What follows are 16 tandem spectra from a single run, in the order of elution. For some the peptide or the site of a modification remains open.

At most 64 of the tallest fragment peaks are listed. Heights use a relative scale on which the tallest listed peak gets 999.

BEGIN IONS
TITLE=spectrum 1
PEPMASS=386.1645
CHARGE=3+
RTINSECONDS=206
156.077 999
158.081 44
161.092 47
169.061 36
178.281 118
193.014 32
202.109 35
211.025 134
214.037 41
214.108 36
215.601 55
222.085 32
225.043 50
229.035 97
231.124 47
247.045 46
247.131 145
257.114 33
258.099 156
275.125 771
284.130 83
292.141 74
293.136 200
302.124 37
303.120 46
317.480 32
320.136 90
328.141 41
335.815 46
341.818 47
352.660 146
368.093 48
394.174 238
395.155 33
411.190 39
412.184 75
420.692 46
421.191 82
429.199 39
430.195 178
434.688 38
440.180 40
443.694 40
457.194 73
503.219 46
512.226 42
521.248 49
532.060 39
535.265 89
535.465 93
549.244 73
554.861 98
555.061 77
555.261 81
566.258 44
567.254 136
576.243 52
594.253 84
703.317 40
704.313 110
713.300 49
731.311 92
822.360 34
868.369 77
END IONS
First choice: no peptide assigned
Observed mass: 1155.472 Da

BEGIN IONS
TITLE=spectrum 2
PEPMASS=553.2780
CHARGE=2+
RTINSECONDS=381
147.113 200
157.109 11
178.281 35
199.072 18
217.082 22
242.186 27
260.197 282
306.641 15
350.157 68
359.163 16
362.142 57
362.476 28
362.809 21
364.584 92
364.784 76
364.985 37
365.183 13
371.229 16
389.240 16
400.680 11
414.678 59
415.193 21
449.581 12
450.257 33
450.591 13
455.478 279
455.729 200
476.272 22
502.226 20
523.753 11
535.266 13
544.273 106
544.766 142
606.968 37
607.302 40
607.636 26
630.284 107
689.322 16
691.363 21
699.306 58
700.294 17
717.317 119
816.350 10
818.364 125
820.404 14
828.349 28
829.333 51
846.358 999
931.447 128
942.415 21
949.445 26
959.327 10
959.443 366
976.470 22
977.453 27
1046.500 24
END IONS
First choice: REESQSEIK
How sure: 99%
Bonds covered: 8 of 8
Protein's organism: Homo sapiens
Observed mass: 1104.541 Da
Peak annotations: y1 at 147.113; int. ES-H2O at 199.072; int. ES at 217.082; y2-H2O at 242.186; y2 at 260.197; b5-H2O^2+ at 306.641; b6-H2O^2+ at 350.157; b6^2+ at 359.163; y3-H2O at 371.229; y3 at 389.240; b7-H2O^2+ at 414.678; b3 at 415.193; y4 at 476.272; b4 at 502.226; precursor-H2O^2+ at 544.273; precursor-NH3^2+ at 544.766; b5 at 630.284; a6 at 689.322; y6 at 691.363; b6-H2O at 699.306; b6-NH3 at 700.294; b6 at 717.317; a7 at 818.364; y7 at 820.404; b7-H2O at 828.349; b7-NH3 at 829.333; b7 at 846.358; a8 at 931.447; b8-NH3 at 942.415; y8 at 949.445; b8 at 959.443

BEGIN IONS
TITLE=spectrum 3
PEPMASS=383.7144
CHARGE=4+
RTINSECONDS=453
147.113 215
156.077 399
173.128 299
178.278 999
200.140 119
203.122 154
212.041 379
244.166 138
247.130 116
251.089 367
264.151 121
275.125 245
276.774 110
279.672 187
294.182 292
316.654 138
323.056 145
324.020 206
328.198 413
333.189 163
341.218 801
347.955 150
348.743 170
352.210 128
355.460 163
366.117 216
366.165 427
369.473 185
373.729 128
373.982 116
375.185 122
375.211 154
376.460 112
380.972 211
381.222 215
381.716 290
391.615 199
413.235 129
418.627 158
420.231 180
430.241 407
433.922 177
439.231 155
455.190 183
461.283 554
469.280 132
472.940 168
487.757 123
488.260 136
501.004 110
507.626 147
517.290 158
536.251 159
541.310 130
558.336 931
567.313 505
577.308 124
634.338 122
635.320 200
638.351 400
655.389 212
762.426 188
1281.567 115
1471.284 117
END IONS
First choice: DGKREYKPPGTRK
How sure: 90%
Bonds covered: 6 of 12
Observed mass: 1530.828 Da
Peak annotations: y1 at 147.113; y5^2+ at 279.672; y6^2+ at 328.198; b6^2+ at 375.185; b7^2+ at 439.231; y4 at 461.283; y12^3+ at 472.940; b8^2+ at 487.757; b8^2+ 13C at 488.260; y5-NH3 at 541.310; y5 at 558.336; int. KREY at 577.308; y6 at 655.389

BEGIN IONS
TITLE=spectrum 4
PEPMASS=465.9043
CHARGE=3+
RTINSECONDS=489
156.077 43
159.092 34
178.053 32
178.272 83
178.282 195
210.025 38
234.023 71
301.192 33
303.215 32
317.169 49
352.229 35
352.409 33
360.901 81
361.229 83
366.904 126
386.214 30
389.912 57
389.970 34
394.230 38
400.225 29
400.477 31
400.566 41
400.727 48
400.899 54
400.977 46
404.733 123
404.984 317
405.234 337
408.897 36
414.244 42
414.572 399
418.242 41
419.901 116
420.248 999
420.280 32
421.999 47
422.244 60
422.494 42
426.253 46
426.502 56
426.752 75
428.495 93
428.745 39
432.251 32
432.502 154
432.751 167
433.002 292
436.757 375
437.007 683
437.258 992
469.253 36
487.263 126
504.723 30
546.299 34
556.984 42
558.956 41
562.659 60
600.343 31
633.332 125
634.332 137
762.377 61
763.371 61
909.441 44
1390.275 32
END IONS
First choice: RQTTFESQDRK
How sure: 90%
Bonds covered: 7 of 10
Protein's organism: Homo sapiens
Observed mass: 1394.691 Da
Peak annotations: y2 at 303.215; y5^2+ at 317.169; b3 at 386.214; y3-H2O at 400.225; y3 at 418.242; b4-H2O at 469.253; b4 at 487.263; y4 at 546.299; y5 at 633.332; b5 at 634.332; y6 at 762.377; b6 at 763.371; y7 at 909.441

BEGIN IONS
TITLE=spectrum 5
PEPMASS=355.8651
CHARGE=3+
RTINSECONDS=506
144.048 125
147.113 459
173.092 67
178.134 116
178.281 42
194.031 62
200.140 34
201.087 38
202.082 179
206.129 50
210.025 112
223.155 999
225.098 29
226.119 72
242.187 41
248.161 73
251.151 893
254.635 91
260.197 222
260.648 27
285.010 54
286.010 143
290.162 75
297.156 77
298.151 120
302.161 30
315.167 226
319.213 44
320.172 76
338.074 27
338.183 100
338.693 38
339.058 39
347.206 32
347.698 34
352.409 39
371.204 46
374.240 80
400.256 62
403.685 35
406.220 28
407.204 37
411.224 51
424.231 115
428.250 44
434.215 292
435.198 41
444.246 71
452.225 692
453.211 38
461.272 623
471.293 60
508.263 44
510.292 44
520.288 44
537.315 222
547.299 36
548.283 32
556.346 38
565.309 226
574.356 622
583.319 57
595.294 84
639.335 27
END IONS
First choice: SHRVDPQVK
How sure: 90%
Bonds covered: 4 of 8
Protein's organism: Homo sapiens
Observed mass: 1064.573 Da
Peak annotations: y1 at 147.113; b2 at 225.098; b5^2+ at 298.151; y3 at 374.240; y4 at 471.293; b5 at 595.294

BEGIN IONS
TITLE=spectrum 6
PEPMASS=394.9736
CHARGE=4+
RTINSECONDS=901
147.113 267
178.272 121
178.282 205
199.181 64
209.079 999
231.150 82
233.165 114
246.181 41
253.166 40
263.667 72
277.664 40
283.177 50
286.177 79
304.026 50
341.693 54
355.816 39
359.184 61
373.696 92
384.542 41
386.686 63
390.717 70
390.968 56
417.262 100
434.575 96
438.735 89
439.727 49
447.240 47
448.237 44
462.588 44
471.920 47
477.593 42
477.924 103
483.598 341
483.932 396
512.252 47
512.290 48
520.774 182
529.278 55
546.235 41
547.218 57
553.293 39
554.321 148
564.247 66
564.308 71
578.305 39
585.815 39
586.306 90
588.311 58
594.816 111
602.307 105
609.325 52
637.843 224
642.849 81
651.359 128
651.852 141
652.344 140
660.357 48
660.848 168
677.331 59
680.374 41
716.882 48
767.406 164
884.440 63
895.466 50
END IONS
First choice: KFIRHQSDRYVK
How sure: 99%
Bonds covered: 9 of 11
Observed mass: 1575.865 Da
Peak annotations: y1 at 147.113; y2 at 246.181; y4^2+ at 283.177; precursor-NH3^4+ at 390.717; precursor-NH3^4+ 13C at 390.968; int. FIR at 417.262; y10^3+ at 434.575; y7-NH3^2+ at 439.727; y7^2+ at 448.237; b11^3+ at 477.593; y11^3+ at 483.598; y11^3+ 13C at 483.932; int. FIRH at 554.321; y9-H2O^2+ at 585.815; y9-NH3^2+ at 586.306; y9^2+ at 594.816; y10-NH3^2+ at 642.849; y10^2+ at 651.359; y5 at 680.374; y6 at 767.406; y7 at 895.466

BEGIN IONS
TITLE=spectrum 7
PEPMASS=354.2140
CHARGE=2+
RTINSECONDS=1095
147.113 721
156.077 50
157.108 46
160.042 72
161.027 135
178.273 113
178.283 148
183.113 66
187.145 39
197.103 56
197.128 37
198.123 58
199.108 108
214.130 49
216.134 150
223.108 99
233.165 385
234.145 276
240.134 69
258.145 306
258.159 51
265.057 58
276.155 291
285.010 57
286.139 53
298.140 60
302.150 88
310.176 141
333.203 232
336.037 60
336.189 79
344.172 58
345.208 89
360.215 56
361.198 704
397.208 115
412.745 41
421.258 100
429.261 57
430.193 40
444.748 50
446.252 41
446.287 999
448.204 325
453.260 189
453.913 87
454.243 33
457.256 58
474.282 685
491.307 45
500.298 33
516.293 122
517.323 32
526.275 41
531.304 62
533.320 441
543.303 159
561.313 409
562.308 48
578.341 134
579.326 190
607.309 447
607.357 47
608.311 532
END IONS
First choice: no peptide assigned
Observed mass: 706.413 Da

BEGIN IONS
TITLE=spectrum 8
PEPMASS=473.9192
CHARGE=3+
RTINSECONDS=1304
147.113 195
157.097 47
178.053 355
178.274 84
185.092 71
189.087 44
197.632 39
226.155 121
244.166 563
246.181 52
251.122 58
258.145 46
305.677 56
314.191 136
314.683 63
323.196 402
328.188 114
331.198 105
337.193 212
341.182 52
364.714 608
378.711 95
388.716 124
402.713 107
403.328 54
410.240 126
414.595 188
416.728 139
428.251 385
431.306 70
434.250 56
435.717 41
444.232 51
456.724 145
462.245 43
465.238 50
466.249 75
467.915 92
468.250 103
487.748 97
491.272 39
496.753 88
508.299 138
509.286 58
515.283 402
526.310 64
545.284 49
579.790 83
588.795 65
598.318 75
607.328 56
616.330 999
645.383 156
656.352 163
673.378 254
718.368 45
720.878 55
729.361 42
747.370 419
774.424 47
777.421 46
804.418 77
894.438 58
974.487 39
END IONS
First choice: KRGPSFMTSPSPK
How sure: 99%
Bonds covered: 8 of 12
Protein's organism: Homo sapiens
Observed mass: 1418.736 Da
Peak annotations: y1 at 147.113; y3-H2O^2+ at 157.097; int. PS at 185.092; int. TS at 189.087; y2-H2O at 226.155; y2 at 244.166; y5^2+ at 258.145; b6-H2O^2+ at 328.188; y3 at 331.198; b6^2+ at 337.193; b7^2+ at 402.713; y4-H2O at 410.240; y4 at 428.251; b8-H2O^2+ at 444.232; precursor-H2O^3+ at 467.915; precursor-H2O^3+ 13C at 468.250; b9-H2O^2+ at 487.748; b9^2+ at 496.753; b5-H2O at 508.299; b5-NH3 at 509.286; y5 at 515.283; b5 at 526.310; b10^2+ at 545.284; b11-H2O^2+ at 579.790; b11^2+ at 588.795; y6-H2O at 598.318; y6 at 616.330; a6 at 645.383; b6-NH3 at 656.352; b6 at 673.378; y7-H2O at 729.361; y7 at 747.370; b7 at 804.418; y8 at 894.438; b9-H2O at 974.487

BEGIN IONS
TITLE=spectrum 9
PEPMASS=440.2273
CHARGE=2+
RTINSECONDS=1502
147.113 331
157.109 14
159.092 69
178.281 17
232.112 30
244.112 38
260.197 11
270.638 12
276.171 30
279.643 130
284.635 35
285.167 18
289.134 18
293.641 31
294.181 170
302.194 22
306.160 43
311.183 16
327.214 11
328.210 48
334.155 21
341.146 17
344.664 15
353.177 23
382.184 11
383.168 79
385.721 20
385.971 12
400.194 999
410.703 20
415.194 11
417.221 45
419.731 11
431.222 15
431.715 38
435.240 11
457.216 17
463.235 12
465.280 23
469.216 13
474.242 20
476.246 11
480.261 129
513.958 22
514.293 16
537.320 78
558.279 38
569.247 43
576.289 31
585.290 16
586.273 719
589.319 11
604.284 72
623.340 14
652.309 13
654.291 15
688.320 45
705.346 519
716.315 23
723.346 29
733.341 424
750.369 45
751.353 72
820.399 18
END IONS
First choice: RAGDWFK
How sure: 99%
Bonds covered: 6 of 6
Observed mass: 878.440 Da
Peak annotations: y1 at 147.113; imm(W) at 159.092; y2-H2O at 276.171; b5-H2O^2+ at 284.635; b3 at 285.167; b5^2+ at 293.641; y2 at 294.181; int. WF-CO at 306.160; int. WF at 334.155; b4-H2O at 382.184; b4-NH3 at 383.168; b4 at 400.194; precursor-H2O^2+ at 431.222; precursor-NH3^2+ at 431.715; y3-NH3 at 463.235; y3 at 480.261; a5 at 558.279; b5-NH3 at 569.247; b5 at 586.273; y5 at 652.309; a6 at 705.346; b6-NH3 at 716.315; y6 at 723.346; b6 at 733.341

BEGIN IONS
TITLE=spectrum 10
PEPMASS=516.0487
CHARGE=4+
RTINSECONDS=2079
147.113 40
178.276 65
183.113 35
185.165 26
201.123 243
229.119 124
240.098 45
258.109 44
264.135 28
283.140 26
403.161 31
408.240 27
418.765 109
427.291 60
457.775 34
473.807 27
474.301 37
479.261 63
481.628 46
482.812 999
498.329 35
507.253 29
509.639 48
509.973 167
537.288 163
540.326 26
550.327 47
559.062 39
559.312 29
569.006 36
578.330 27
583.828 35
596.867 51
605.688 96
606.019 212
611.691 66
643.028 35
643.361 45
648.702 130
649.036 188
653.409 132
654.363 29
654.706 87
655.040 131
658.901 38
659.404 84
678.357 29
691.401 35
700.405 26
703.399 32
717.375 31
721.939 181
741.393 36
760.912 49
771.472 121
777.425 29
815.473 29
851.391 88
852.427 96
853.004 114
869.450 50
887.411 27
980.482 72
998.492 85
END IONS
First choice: VEQYVHLLDIRAARIHK
How sure: 99%
Bonds covered: 10 of 16
Protein's organism: Homo sapiens
Observed mass: 2060.166 Da
Peak annotations: y1 at 147.113; a2 at 201.123; b2 at 229.119; int. EQ-H2O at 240.098; int. EQ at 258.109; y8-NH3^2+ at 474.301; int. HLLD at 479.261; y12^3+ at 481.628; y8^2+ at 482.812; y9^2+ at 540.326; y14^3+ at 569.006; y10^2+ at 596.867; y15^3+ at 611.691; y11^2+ at 653.409; y16^3+ at 654.706; y16^3+ 13C at 655.040; y12^2+ at 721.939; y13^2+ at 771.472; b7-NH3 at 852.427; y14^2+ at 853.004; b7 at 869.450

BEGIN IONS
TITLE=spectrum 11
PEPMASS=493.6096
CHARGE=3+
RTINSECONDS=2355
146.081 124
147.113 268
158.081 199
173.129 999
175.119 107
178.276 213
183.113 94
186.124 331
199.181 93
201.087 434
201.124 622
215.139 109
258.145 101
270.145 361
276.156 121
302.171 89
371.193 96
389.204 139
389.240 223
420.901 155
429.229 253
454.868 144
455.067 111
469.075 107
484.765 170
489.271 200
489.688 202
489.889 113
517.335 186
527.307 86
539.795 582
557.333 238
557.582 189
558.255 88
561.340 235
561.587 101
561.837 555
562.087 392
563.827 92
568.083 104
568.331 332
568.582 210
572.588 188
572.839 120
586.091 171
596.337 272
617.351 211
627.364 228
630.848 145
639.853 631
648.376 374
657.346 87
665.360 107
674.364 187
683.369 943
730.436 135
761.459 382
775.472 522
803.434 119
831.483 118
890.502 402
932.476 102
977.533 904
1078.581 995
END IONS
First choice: ISSLTSEIMKLEK
How sure: 99%
Bonds covered: 12 of 12
Protein's organism: Homo sapiens
Observed mass: 1477.807 Da
Peak annotations: y1 at 147.113; a2 at 173.129; b2-H2O at 183.113; b2 at 201.124; int. LT at 215.139; y2-H2O at 258.145; b3-H2O at 270.145; y2 at 276.156; int. SLT at 302.171; int. SSLT at 389.204; y3 at 389.240; y8^2+ at 489.271; y4 at 517.335; y9^2+ at 539.795; y10^2+ at 596.337; y11-H2O^2+ at 630.848; y11^2+ at 639.853; y5 at 648.376; y12-H2O^2+ at 674.364; y12^2+ at 683.369; y6 at 761.459; y7 at 890.502; y8 at 977.533; y9 at 1078.581

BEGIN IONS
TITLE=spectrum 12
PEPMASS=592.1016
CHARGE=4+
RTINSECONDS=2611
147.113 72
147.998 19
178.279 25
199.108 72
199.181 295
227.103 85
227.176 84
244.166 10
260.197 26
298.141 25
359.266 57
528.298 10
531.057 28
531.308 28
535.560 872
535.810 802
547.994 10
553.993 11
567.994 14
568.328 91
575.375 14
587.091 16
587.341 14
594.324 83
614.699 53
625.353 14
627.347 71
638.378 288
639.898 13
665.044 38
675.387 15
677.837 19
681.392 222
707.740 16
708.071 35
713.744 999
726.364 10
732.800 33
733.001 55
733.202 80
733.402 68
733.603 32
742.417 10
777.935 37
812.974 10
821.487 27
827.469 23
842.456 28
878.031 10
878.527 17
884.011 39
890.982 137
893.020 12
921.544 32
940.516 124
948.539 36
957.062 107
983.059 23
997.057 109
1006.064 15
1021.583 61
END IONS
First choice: LIPEASISTSRSLPVRALDVLK
How sure: 90%
Bonds covered: 9 of 21
Protein's organism: Homo sapiens
Observed mass: 2364.377 Da
Peak annotations: y1 at 147.113; int. PE-CO at 199.108; a2 at 199.181; int. PE at 227.103; b2 at 227.176; y2 at 260.197; int. PEA at 298.141; y3 at 359.266; y20^4+ at 535.560; y20^4+ 13C at 535.810; y15^3+ at 547.994; y17^3+ at 614.699; y18^3+ at 638.378; y19^3+ at 681.392; y20^3+ at 713.744; y15-NH3^2+ at 812.974; y15^2+ at 821.487; y16^2+ at 878.031; y16^2+ 13C at 878.527; y17^2+ at 921.544; y18^2+ at 957.062; y19^2+ at 1021.583

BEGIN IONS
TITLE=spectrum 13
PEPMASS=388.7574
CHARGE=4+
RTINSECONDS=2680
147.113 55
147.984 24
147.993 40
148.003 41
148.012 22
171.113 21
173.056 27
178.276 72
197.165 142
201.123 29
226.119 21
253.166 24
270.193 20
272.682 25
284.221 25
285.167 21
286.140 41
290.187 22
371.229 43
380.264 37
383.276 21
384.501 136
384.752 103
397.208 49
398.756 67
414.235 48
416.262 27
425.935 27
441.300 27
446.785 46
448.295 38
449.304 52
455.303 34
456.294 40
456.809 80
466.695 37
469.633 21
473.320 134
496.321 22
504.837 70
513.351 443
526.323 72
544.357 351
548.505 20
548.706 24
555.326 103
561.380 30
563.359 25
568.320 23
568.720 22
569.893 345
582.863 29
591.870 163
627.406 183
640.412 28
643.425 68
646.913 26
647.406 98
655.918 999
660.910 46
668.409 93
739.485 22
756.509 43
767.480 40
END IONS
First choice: KIGDILRLVAGRIK
How sure: 99%
Bonds covered: 11 of 13
Protein's organism: Homo sapiens
Observed mass: 1551.000 Da
Peak annotations: y1 at 147.113; int. IG at 171.113; int. GD at 173.056; int. LR at 270.193; y5^2+ at 272.682; int. AGR at 285.167; int. IGD at 286.140; y10^3+ at 380.264; int. ILR at 383.276; precursor-NH3^4+ at 384.501; precursor-NH3^4+ 13C at 384.752; b4-NH3 at 397.208; b7^2+ at 398.756; b4 at 414.235; b8-NH3^2+ at 446.785; y8-NH3^2+ at 448.295; b8^2+ at 455.303; y4-NH3 at 456.294; y8^2+ at 456.809; y4 at 473.320; b9-NH3^2+ at 496.321; b9^2+ at 504.837; y9^2+ at 513.351; y5 at 544.357; y10-NH3^2+ at 561.380; y10^2+ at 569.893; y11^2+ at 627.406; y6 at 643.425; b12^2+ at 646.913; y12-NH3^2+ at 647.406; y12^2+ at 655.918; y7-NH3 at 739.485; y7 at 756.509

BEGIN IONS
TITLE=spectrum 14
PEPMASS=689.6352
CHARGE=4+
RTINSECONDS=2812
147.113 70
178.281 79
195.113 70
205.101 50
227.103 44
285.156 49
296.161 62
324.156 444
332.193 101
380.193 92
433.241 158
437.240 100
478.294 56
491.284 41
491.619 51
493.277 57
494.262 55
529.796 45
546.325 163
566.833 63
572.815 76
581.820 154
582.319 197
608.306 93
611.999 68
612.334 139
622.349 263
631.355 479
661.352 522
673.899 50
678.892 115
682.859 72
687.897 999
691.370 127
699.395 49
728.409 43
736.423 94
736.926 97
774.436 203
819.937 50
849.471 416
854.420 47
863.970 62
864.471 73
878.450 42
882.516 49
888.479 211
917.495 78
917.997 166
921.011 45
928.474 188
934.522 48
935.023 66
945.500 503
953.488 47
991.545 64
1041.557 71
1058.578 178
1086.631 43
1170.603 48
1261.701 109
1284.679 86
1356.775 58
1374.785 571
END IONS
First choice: ELHIQGNRLTVLPPELGNLDLTGQK
How sure: 98%
Bonds covered: 15 of 24
Observed mass: 2754.512 Da
Peak annotations: y1 at 147.113; int. PP at 195.113; int. PE at 227.103; int. LGN at 285.156; int. PPE at 324.156; y3 at 332.193; b3 at 380.193; y4 at 433.241; int. LPPE at 437.240; b13^3+ at 491.284; b13^3+ 13C at 491.619; b4 at 493.277; int. PPELG at 494.262; y10^2+ at 529.796; y5 at 546.325; b10-H2O^2+ at 572.815; b10^2+ at 581.820; b10^2+ 13C at 582.319; int. PPELGN at 608.306; b11-H2O^2+ at 622.349; b11^2+ at 631.355; y6 at 661.352; b12-H2O^2+ at 678.892; y13-NH3^2+ at 682.859; b12^2+ at 687.897; y13^2+ at 691.370; b13^2+ at 736.423; b13^2+ 13C at 736.926; y7 at 774.436; b15^2+ at 849.471; y8 at 888.479; y9-NH3 at 928.474; b17^2+ at 934.522; b17^2+ 13C at 935.023; y9 at 945.500; b18^2+ at 991.545; y10-NH3 at 1041.557; y10 at 1058.578; y11-NH3 at 1170.603; b11 at 1261.701; y12 at 1284.679; b12-H2O at 1356.775; b12 at 1374.785

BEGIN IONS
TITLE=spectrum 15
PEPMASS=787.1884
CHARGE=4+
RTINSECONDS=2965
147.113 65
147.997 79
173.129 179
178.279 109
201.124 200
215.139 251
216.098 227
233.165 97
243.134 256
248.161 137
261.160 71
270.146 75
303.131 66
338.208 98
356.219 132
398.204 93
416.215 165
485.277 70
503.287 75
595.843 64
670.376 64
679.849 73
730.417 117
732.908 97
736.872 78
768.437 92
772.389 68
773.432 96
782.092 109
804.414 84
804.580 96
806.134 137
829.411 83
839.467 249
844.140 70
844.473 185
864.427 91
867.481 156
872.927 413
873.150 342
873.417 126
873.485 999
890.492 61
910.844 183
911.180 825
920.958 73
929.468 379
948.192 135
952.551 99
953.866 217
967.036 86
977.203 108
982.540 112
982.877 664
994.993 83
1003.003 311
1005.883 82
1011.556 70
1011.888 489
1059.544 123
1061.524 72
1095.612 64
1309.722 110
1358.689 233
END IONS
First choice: LSSQISDLLTRPTPALNSGGGKLPFTFVTK
How sure: 90%
Bonds covered: 10 of 29
Protein's organism: Homo sapiens
Observed mass: 3144.724 Da
Peak annotations: y1 at 147.113; a2 at 173.129; b2 at 201.124; y2 at 248.161; b3-H2O at 270.146; int. SSQ at 303.131; b4-H2O at 398.204; b4 at 416.215; y7 at 839.467; y24^3+ at 844.140; y24^3+ 13C at 844.473; y17^2+ at 867.481; y25^3+ at 873.150; y25^3+ 13C at 873.485; y26^3+ at 910.844; y8 at 952.551; y28^3+ at 982.540; y29^3+ at 1011.556
Probable co-eluting peptide: ELLFLSNANPSLLERHC(cam)AYL (3+, m/z 787.41): b2 at 243.134; b3 at 356.219; b4 at 503.287; y8 at 1061.524; y11 at 1358.689

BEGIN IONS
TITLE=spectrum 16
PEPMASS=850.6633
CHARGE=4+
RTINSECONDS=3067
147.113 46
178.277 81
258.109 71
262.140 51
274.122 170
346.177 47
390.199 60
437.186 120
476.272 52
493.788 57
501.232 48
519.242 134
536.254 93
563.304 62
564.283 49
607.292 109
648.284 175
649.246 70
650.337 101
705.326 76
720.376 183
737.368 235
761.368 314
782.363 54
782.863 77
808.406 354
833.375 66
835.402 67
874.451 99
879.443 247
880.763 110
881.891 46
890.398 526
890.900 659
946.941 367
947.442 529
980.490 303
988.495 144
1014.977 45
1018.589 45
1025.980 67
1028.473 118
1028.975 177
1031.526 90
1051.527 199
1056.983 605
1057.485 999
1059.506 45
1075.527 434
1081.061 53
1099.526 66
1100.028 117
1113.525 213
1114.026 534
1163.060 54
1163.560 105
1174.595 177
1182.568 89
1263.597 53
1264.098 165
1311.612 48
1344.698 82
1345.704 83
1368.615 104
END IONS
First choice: NRIQTERNDYGSETDLYGLVSNILEEQDK
How sure: 99%
Bonds covered: 16 of 28
Observed mass: 3398.624 Da
Peak annotations: y1 at 147.113; y2 at 262.140; y3 at 390.199; y4-H2O at 501.232; y4 at 519.242; b9^2+ at 564.283; y5 at 648.284; y6 at 761.368; b13^2+ at 782.363; b13^2+ 13C at 782.863; y7 at 874.451; b15-NH3^2+ at 881.891; b15^2+ at 890.398; b15^2+ 13C at 890.900; b16^2+ at 946.941; b16^2+ 13C at 947.442; y8 at 988.495; b17^2+ at 1028.473; b17^2+ 13C at 1028.975; b18^2+ at 1056.983; b18^2+ 13C at 1057.485; y9 at 1075.527; b19^2+ at 1113.525; b19^2+ 13C at 1114.026; b20^2+ at 1163.060; b20^2+ 13C at 1163.560; y10 at 1174.595; b22^2+ at 1263.597; y12 at 1344.698; y12 13C at 1345.704
Probable co-eluting peptide: LC(cam)YVALDFEQEMATAASSSSLEK (3+, m/z 850.73): b2 at 274.122; b3 at 437.186; y4 at 476.272; b4 at 536.254; y5 at 563.304; b5 at 607.292; y6 at 650.337; b6 at 720.376; y7 at 737.368; y8 at 808.406; b7 at 835.402; y9 at 879.443; y10 at 980.490; y11 at 1051.527; y12 at 1182.568; y13 at 1311.612; b11 at 1368.615

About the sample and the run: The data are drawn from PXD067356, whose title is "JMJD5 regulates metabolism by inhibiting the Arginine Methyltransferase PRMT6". Species in the dataset: Homo sapiens and Mus musculus. PAC digest on HILIC beads (KingFisher) with trypsin; nanoLC on 25 cm Aurora C18 column, 70 min gradient; Orbitrap Fusion Lumos, DIA mode (45 windows). Proteins were proteolysed with trypsin. Fragmentation: HCD; instrument: Orbitrap Fusion Lumos.